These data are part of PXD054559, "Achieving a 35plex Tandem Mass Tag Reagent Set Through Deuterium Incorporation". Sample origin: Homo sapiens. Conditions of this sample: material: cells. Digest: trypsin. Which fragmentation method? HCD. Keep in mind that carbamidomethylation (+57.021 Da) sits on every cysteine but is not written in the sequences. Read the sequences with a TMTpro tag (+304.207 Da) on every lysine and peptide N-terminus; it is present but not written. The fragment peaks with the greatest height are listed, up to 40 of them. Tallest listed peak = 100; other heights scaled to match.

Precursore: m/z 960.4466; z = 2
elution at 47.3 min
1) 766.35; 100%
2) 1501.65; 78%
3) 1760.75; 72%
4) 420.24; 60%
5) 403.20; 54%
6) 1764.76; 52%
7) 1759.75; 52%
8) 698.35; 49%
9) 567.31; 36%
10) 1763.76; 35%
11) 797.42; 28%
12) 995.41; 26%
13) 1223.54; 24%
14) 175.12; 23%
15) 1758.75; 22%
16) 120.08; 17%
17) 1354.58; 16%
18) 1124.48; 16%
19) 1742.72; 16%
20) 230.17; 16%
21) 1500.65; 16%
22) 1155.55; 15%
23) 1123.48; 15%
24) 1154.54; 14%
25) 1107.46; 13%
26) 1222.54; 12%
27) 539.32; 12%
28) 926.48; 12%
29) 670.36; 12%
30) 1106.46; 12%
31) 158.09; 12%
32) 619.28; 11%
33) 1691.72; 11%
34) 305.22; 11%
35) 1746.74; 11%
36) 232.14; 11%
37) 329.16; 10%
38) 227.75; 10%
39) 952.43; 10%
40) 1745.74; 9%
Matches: {"DFMVQGGDFSEGNGR": "99%"}
Mods: only the fixed ones; Monoisotopic mass: 1918.8804 Da; Share of listed intensity explained: 57%; Source protein: Peptidyl-prolyl cis-trans isomerase G (PPIG, Q13427); Position in protein: 71-85; Organism: Homo sapiens
Explained peaks: 120.08 [imm(F)], 158.09 [y1-NH3], 175.12 [y1], 232.14 [y2], 305.22 [tag ion], 329.16 [y3-NH3], 403.20 [y4], 420.24 [b1], 539.32 [a2], 567.31 [b2], 619.28 [y6], 670.36 [a3], 698.35 [b3], 766.35 [y7], 797.42 [b4], 995.41 [y10], 1106.46 [y11-NH3], 1107.46 [y11-NH3 13C], 1123.48 [y11], 1124.48 [y11 13C], 1154.54 [b8], 1155.55 [b8 13C], 1222.54 [y12], 1500.65 [y14]